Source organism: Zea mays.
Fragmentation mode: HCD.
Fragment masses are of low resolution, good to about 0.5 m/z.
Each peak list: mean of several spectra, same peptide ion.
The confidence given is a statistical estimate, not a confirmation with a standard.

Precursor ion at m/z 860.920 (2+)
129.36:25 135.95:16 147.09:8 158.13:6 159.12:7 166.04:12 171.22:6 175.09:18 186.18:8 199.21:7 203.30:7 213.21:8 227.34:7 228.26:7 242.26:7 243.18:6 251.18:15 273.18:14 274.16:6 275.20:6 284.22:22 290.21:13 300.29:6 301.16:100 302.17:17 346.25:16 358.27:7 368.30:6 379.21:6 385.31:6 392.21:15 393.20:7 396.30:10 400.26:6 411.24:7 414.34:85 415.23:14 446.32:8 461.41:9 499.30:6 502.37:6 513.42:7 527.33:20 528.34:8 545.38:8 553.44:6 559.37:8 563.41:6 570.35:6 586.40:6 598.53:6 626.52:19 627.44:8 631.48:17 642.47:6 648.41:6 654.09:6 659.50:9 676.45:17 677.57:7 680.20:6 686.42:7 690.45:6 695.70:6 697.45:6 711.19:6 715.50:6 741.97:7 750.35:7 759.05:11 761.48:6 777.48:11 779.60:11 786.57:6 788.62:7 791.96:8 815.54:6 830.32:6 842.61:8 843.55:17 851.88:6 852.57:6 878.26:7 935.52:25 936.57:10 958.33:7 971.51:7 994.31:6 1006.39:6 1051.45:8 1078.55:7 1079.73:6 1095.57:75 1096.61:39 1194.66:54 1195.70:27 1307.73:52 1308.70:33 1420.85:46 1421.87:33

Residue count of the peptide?
A total of 14 residues.

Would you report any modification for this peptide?
Yes, the following: carbamidomethylation on C6 and carbamidomethylation on C11.

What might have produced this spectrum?
  YHLLVC[Carbamidomethyl]GTTPC[Carbamidomethyl]MIR | confident

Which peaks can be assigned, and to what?
- 301.16: b2
- 414.34: b3
- 1095.57: y9
- 1194.66: y10
- 1307.73: y11
- 1420.85: y12
- 1096.61: y9 13C
- 1421.87: y12 13C
- 1308.70: y11 13C
- 1195.70: y10 13C
- 935.52: y8
- 284.22: b2-NH3
- 527.33: b4
- 626.52: b5
- 175.09: y1
- 676.45: y5
- 843.55: b7
- 415.23: b3 13C
- 273.18: a2
- 779.60: y13^2
- 777.48: y6
- 396.30: b3-H2O
- 936.57: y8 13C
- 659.50: y5-NH3
- 528.34: b4 13C
- 627.44: b5 13C
- 677.57: y5 13C
- 1078.55: y9-NH3
- 786.57: b6
- 598.53: a5
- 158.13: y1-NH3
- 815.54: a7
- 1079.73: y9-NH3 13C

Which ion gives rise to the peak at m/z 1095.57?
m/z 1095.57, ion y9, the last 9 residues (CGTTPCMIR), charge 1+.